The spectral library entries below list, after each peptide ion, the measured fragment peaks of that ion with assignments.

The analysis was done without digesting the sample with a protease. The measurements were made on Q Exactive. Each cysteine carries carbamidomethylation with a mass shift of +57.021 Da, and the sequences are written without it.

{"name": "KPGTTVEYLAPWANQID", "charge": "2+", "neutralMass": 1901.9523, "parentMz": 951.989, "peaks": [[159.092, 3, "immonium W"], [167.082, 2], [186.088, 7, "internal AN"], [196.145, 2], [201.123, 2, "internal TV"], [209.056, 2], [214.155, 3, "internal QI-CO"], [226.082, 7], [226.155, 4, "b(2)"], [229.119, 2, "y(2)-H2O"], [238.119, 6, "internal PGT-H2O"], [242.150, 2, "internal QI"], [243.109, 20, "internal NQ"], [247.129, 4, "y(2)"], [256.132, 2, "internal PGT"], [256.145, 17, "internal PW-CO"], [284.140, 30, "internal PW"], [297.120, 2], [311.172, 2], [314.146, 15, "internal ANQ"], [326.296, 2], [339.167, 7], [355.177, 24, "internal APW"], [372.167, 2, "internal WAN"], [375.188, 2, "y(3)"], [382.208, 2], [424.197, 2], [427.230, 2, "internal ANQI"], [438.236, 7], [456.245, 2, "internal PGTTV"], [469.220, 18, "internal PWAN"], [486.247, 12], [489.231, 3, "y(4)"], [579.314, 3, "b(11)²⁺"], [580.251, 13], [584.341, 4, "b(6)"], [585.287, 4, "internal PGTTVE"], [597.278, 28, "internal PWANQ"], [651.293, 7], [665.344, 3], [668.315, 3], [707.875, 3, "b(13)²⁺"], [710.362, 7, "internal PWANQI"], [713.383, 8, "b(7)"], [748.352, 8], [755.886, 2, "b(14)-H2O²⁺"], [781.397, 6], [820.413, 3, "b(15)-NH3²⁺"], [826.373, 7, "y(7)-NH3"], [828.924, 12, "b(15)²⁺"], [843.403, 23, "y(7)"], [848.455, 4, "a(8)"], [861.435, 8], [876.444, 12, "b(8)"], [914.451, 4], [932.472, 11], [961.533, 3, "a(9)"], [989.533, 27, "b(9)"], [1016.551, 3], [1032.575, 3, "a(10)"], [1042.558, 9, "b(10)-H2O"], [1060.568, 100, "b(10)"], [1343.707, 9, "b(12)"], [1414.738, 10, "b(13)"]]}
Confidence: firm

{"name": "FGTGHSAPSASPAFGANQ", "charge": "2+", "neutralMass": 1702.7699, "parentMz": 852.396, "peaks": [[147.077, 37, "y(1)"], [149.666, 6], [167.082, 9], [169.098, 13, "internal AP"], [175.120, 9], [184.122, 7], [186.077, 8], [186.088, 8, "internal AN"], [198.418, 7], [204.087, 37], [226.082, 8], [244.093, 62, "y(2)-NH3"], [256.130, 11, "internal SAP"], [261.120, 100, "y(2)"], [272.172, 31], [279.134, 8], [314.172, 45], [372.153, 11, "y(4)-NH3"], [373.187, 10, "internal PAFG"], [390.178, 12, "internal FGAN"], [500.228, 10, "b(5)"], [536.247, 15, "y(5)"], [587.258, 14, "b(6)"], [640.285, 41, "b(7)-H2O"], [658.293, 92, "b(7)"], [704.337, 40, "y(7)"], [842.380, 14, "b(9)"], [895.409, 28, "b(10)-H2O"], [913.423, 13, "b(10)"], [982.442, 58, "b(11)-H2O"], [1000.449, 65, "b(11)"], [1168.546, 53, "b(13)"], [1315.612, 17, "b(14)"]]}
Confidence: firm